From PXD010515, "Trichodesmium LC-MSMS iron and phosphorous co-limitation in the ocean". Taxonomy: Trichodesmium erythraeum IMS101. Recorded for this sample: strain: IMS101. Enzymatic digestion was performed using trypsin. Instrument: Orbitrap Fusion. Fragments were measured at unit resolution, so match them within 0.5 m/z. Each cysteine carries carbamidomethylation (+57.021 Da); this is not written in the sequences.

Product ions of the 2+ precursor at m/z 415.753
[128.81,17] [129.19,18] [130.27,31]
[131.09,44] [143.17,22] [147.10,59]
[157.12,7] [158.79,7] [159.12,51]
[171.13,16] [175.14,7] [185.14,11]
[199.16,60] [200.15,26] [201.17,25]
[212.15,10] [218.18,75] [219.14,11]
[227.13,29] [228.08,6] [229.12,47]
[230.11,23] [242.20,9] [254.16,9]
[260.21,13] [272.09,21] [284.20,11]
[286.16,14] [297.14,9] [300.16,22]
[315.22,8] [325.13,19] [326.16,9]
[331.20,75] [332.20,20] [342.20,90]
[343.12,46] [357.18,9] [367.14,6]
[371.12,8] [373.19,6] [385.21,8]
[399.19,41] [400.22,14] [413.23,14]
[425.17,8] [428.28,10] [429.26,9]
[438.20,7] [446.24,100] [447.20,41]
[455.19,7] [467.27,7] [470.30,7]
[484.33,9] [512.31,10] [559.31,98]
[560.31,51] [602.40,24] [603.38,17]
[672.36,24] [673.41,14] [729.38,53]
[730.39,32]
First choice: TGLIDLAK
Confidence in the match: 99%
Modifications: none | Chemical formula: C37H67N9O12 | Calculated monoisotopic mass: 829.4909 Da | Share of listed intensity explained: 44% | Bonds covered: 7 of 7 | From protein: Bifunctional purine biosynthesis protein PurH (purH, Q116T4) | Residues the ladder does not order: none
Ion assignments: y4 (446.24) | y5 (559.31) | y2 (218.18) | y3 (331.20) | y1 (147.10) | y7 (729.38) | b2 (159.12) | a2 (131.09) | y4 isotope (447.20) | y7 isotope (730.39) | y6 (672.36) | b3 (272.09) | y6 isotope (673.41) | b3-H2O (254.16) | b4 (385.21) | b4-H2O (367.14)